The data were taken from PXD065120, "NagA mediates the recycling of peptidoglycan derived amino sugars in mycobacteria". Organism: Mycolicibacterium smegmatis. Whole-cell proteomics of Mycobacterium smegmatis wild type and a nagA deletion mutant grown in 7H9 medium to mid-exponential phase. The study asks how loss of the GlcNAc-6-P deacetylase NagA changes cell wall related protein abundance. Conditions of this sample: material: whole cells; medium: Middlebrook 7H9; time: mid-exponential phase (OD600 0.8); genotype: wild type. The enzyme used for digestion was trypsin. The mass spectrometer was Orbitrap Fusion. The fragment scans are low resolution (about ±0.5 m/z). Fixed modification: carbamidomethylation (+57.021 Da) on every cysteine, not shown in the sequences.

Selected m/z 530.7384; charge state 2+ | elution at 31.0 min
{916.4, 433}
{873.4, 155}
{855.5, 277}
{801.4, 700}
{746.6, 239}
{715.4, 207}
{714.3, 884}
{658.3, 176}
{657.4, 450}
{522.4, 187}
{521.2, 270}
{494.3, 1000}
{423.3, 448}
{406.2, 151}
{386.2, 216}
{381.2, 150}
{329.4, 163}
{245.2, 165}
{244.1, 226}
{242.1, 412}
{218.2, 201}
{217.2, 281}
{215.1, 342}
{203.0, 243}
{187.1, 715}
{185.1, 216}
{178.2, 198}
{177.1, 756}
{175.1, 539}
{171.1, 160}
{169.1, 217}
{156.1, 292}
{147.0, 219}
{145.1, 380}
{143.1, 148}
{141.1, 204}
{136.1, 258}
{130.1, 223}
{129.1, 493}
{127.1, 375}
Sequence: GSDSGYATFR
Confidence: firm
Error: +0.1 ppm
Backbone bonds with an ion: 7 of 9
From protein: Putative glutamate--cysteine ligase 2-3 (MSMEG_5590, A0R3T8)
Location: 163-172
Neutral mass: 1059.462 Da
Order taken from the database: G1-S2, T8-F9
Fragment matches: 494.3 y4+; 714.3 y6+; 801.4 y7+; 175.1 y1+; 657.4 y5+; 423.3 y3+; 916.4 y8+; 242.1 b3-H2O+; 145.1 b2+; 127.1 b2-H2O+; 136.1 immonium Y; 386.2 b5-H2O+; 715.4 y6+ 13C; 658.3 y5+ 13C; 329.4 y5++; 406.2 y3-NH3+